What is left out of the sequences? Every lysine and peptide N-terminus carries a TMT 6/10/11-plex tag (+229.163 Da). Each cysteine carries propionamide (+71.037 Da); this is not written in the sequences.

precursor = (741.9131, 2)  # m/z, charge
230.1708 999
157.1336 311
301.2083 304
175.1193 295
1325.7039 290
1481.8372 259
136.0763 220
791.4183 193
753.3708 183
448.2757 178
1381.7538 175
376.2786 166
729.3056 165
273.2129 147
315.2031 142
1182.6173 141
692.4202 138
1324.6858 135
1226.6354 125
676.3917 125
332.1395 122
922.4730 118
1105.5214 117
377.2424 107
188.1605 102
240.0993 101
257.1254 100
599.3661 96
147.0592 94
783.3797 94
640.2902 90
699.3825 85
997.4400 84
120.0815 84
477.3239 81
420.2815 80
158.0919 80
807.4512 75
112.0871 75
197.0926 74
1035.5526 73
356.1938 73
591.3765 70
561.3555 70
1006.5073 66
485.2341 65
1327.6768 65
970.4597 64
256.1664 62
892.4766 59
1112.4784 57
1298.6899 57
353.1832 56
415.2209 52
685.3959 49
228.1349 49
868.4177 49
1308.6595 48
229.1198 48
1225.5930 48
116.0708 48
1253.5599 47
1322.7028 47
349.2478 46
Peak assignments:
120.0815,immonium F
230.1708,tag ion
273.2129,a1
301.2083,b1
376.2786,y1
420.2815,a2
448.2757,b2
477.3239,y2
561.3555,b3
591.3765,y3
676.3917,b4
692.4202,y4
791.4183,b5
807.4512,y5
892.4766,b6
922.4730,y6
1006.5073,b7
1035.5526,y7
1182.6173,y8
Best candidate: AFLDDTNTK
Conf.: almost certain
Mods: only the fixed ones
Monoisotopic mass: 1481.8132 Da
Mass error: -1.0 ppm
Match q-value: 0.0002
From protein: Dedicator of cytokinesis protein 9 (Dock9, Q8BIK4)
Protein positions: 1984-1992
Organism: Mus musculus
Precursor neutral mass: 1481.812 Da

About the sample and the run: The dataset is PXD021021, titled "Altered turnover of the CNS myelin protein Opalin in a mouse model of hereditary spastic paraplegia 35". Organism(s): Mus musculus. The sample: material: brain myelin; mixed conditions: wild type and FA2H knockout at 6, 13 and 17 months. Peptides were generated by digestion with trypsin. The instrument in this experiment was LTQ Orbitrap Velos. The peak lists were processed by MaxQuant, which moves fragments of known charge to their 1+ m/z.